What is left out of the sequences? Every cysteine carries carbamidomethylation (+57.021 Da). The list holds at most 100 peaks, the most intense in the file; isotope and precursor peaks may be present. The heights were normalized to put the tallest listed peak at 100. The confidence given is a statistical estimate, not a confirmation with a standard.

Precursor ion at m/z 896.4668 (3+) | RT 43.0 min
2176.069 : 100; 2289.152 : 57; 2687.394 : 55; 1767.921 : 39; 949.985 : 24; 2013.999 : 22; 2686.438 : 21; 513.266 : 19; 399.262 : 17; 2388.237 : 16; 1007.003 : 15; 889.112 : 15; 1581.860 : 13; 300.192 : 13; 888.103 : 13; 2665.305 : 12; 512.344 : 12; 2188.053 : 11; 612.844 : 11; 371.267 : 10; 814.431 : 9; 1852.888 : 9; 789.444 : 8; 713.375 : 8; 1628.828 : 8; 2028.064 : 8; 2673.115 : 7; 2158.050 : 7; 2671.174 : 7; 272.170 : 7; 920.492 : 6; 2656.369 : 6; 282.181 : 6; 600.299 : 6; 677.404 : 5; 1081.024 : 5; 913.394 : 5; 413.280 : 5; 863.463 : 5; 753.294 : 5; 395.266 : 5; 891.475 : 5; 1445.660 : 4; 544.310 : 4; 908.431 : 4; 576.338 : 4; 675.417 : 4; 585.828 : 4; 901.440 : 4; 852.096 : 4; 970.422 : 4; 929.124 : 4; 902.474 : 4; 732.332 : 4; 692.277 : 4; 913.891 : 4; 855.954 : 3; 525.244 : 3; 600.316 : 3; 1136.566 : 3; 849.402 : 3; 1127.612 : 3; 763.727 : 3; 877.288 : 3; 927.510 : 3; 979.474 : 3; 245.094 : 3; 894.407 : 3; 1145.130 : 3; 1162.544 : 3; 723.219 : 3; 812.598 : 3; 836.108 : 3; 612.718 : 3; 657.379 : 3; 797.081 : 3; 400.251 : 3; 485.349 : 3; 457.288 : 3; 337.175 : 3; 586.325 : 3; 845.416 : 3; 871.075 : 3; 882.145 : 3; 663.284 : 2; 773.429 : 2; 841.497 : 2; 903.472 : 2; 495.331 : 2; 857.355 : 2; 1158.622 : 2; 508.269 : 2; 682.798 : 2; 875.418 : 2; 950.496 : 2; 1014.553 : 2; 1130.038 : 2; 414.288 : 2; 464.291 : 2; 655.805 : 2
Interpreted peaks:
272.170	y2
282.181	b3-18
300.192	b3
371.267	a4
399.262	b4
413.280	int. SLVI
414.288	int. SLVI isotope
457.288	y4
512.344	b5
585.828	y10^2
586.325	y10^2 isotope
675.417	b6
789.444	b7
855.954	y15^2
902.474	b8-18
903.472	b8-18 isotope
920.492	b8
949.985	y17^2
1007.003	y18^2
1136.566	y20-17^2
1581.860	y14
1767.921	y16
2158.050	y19-18
2176.069	y19
2289.152	y20
2388.237	y21
2687.394	precursor
Top candidate: VSLVIYNMGEPNTVMNQVLQGKPR (prob. 0.90)
Modified residues: none; Chemical formula: C117H195N33O35S2; Monoisotopic mass: 2686.3935 Da; Precursor mass error: -5.5 ppm; Intensity explained: 54%; Bond coverage: 11 of 23; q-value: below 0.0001; From protein: Outer membrane lipoprotein (CCNA_03806, A0A0H3CCK7); Protein positions: 102-125; Protein's organism: Caulobacter vibrioides; Residues the ladder does not order: V1-L3, P11-V14, M15-Q20, G21-K22, P23-R24
Apparently also in the isolation window: VDAVETWHYYAGAPISLTLSPPDGK (3+, m/z 896.45): y5 513.266, y6 600.299, y8 814.431, y10 1014.553

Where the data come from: Organism of origin: Caulobacter vibrioides NA1000. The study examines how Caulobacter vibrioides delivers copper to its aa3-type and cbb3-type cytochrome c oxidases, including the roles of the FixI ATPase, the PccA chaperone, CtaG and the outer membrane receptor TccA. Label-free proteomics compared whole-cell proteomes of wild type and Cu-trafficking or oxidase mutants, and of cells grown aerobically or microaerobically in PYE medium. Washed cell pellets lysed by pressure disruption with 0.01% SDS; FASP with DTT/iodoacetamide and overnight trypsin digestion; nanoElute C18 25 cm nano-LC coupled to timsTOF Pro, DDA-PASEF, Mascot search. For digestion, trypsin was used. Acquired on timsTOF Pro.